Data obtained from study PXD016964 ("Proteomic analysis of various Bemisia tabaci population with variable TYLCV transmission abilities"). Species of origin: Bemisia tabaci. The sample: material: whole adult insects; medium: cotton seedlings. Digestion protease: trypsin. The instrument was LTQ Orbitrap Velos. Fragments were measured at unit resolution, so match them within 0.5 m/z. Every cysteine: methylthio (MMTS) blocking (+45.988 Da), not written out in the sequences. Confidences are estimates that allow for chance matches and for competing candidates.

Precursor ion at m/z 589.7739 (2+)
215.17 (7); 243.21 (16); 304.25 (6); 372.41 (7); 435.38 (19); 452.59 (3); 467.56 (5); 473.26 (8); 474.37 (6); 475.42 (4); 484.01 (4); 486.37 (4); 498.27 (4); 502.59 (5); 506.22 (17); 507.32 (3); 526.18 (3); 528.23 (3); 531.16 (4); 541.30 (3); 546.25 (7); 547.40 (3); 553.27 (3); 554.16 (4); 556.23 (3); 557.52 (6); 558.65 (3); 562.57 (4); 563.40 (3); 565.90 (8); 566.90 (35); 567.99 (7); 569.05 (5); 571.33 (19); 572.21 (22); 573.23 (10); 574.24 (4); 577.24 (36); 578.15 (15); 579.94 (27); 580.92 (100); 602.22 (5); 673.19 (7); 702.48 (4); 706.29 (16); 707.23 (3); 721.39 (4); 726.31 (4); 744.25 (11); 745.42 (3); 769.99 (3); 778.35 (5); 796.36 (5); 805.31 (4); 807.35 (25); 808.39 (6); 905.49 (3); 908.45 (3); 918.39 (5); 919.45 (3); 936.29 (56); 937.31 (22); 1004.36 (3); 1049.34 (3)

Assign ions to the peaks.
| m/z | ion |
|---|---|
| 304.25 | y2 |
| 435.38 | y3 |
| 506.22 | y4 |
| 577.24 | y5 |
| 706.29 | y6 |
| 807.35 | y7 |
| 936.29 | y8 |
| 243.21 | b2 |
| 473.26 | b4 |
| 602.22 | b5 |
| 673.19 | b6 |
| 744.25 | b7 |
| 1004.36 | b9 |
| 918.39 | y8-H2O |
| 726.31 | b7-H2O |
| 215.17 | a2 |
| 580.92 | prec-H2O^2 |
| 507.32 | y4+i |
| 578.15 | y5+i |
| 707.23 | y6+i |
| 745.42 | b7+i |
| 808.39 | y7+i |
| 937.31 | y8+i |

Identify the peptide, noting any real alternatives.
LEETEAAMER
ID confidence: 0.99

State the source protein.
Resistance to inhibitors of cholinesterase protein 3 N-terminal domain-containing protein (BEMITA_LOCUS1913, A0A9P0EWZ0), residues 325 to 334.